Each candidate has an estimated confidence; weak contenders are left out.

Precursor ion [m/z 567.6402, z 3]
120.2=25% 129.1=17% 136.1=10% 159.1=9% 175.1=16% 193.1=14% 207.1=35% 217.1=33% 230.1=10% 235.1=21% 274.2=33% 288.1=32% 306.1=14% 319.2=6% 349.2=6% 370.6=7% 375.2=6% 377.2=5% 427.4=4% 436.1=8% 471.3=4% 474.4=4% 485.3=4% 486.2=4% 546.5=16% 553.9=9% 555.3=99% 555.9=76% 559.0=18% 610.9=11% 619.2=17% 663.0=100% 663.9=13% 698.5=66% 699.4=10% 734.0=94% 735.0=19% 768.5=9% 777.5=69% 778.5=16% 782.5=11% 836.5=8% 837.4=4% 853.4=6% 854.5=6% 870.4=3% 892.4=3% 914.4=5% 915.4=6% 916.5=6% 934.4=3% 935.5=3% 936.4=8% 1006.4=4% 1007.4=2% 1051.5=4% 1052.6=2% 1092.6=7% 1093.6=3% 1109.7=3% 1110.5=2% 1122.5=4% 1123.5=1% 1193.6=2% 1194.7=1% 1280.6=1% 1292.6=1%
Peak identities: no ion series assigned
Candidate: no confident match
Neutral mass: 1699.899 Da

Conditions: enzyme=trypsin. The instrument in this experiment was Orbitrap Fusion; ions were fragmented by HCD. The fragment scans are low resolution (about ±0.5 m/z).